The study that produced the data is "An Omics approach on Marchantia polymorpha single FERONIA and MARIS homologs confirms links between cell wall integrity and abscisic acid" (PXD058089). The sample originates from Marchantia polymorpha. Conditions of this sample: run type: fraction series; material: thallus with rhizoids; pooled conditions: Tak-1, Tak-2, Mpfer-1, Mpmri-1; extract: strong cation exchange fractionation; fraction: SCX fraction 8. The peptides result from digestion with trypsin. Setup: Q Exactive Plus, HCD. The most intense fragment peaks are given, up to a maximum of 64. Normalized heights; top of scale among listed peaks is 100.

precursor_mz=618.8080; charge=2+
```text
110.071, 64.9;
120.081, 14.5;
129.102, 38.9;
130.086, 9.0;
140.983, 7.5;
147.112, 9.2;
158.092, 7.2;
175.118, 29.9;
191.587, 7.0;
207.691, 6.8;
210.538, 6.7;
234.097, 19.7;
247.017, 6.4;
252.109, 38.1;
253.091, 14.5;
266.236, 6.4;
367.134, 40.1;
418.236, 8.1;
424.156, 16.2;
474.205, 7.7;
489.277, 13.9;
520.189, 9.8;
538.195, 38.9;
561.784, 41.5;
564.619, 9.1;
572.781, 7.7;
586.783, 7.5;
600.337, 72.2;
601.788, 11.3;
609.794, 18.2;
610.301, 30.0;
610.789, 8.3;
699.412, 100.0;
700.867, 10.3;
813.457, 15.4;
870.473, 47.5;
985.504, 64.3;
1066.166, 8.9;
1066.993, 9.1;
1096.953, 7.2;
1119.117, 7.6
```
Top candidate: GGHDGNPLAATAR [very strong]
Formula: C50H81N19O18
Bond coverage: 8 of 12
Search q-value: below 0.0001
Measured neutral mass: 1235.601 Da
Order not shown by the fragments: P7-L8, A10-A12
Interpreted peaks:
| m/z | ion |
|---|---|
| 699.41 | y7 |
| 110.07 | H immonium |
| 985.50 | y10 |
| 870.47 | y9 |
| 561.78 | y11++ |
| 367.13 | b4 |
| 538.20 | b6 |
| 252.11 | b3 |
| 610.30 | p-NH3++ |
| 175.12 | y1 |
| 234.10 | b3-H2O |
| 609.79 | p-H2O++ |
| 424.16 | b5 |
| 813.46 | y8 |
| 253.09 | internal-HD |
| 489.28 | y5 |
| 520.19 | b6-H2O |
| 418.24 | y4 |
| 158.09 | y1-NH3 |